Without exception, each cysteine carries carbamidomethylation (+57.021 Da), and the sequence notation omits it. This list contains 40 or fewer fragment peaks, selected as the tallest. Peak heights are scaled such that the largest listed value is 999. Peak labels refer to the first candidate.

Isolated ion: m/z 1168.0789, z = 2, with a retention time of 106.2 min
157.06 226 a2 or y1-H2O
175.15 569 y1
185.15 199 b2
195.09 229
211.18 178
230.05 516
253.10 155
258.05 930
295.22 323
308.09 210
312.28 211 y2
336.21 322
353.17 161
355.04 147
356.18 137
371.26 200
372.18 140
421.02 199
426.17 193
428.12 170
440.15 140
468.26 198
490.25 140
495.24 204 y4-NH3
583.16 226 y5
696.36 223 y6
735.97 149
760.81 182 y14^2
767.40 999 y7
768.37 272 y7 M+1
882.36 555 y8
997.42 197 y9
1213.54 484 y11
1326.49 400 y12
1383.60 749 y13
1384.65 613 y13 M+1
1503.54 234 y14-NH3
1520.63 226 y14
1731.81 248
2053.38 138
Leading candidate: ALYPCPLHGISEDDAIASIHR
ID confidence: 0.99
Formula: C102H159N29O32S
Mass error: +0.2 ppm
Bonds covered: 12 of 20
Species: Escherichia coli

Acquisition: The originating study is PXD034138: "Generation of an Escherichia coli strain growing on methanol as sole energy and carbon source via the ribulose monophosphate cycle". Source species: Escherichia coli. Recorded for this sample: material: cells. Proteins were subjected to digestion with trypsin. Spectra were acquired on Orbitrap Fusion Lumos. Low-resolution MS/MS; allow 0.5 m/z on fragment masses.